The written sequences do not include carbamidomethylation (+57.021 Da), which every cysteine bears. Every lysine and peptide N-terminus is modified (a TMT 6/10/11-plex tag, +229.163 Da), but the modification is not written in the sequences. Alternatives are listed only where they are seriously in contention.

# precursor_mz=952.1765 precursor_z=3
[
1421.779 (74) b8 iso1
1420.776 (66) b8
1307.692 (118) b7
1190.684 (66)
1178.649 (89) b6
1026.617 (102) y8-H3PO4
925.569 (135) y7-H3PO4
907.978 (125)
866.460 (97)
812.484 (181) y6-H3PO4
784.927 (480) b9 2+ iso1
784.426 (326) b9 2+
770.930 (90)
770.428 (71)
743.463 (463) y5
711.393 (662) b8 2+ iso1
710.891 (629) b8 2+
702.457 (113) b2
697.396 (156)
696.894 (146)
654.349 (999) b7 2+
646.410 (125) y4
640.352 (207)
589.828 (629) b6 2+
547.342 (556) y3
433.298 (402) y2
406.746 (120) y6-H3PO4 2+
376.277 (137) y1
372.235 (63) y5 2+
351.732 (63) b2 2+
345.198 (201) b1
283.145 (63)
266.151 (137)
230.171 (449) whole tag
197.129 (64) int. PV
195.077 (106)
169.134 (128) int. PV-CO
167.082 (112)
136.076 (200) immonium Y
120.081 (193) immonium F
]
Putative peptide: DKPTYDEIFYTLS[Phospho]PVNGK (99%)
Elemental formula: C120[13C]12H204N24[15N]3O40P; Theoretical neutral mass: 2853.4810 Da; Matched intensity: 85%; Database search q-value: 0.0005; Source protein: EH domain-containing protein 1 (Ehd1, Q9WVK4); Position in protein: 444-461; Measured neutral mass: 2853.508 Da

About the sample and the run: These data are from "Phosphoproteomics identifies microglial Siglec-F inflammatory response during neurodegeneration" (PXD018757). Sample organism: Mus musculus. Conditions of this sample: method: TMT labelled, phosphopeptide enrichment, LC-MS/MS. Digestion protease: trypsin. Note that fragmentation was by HCD.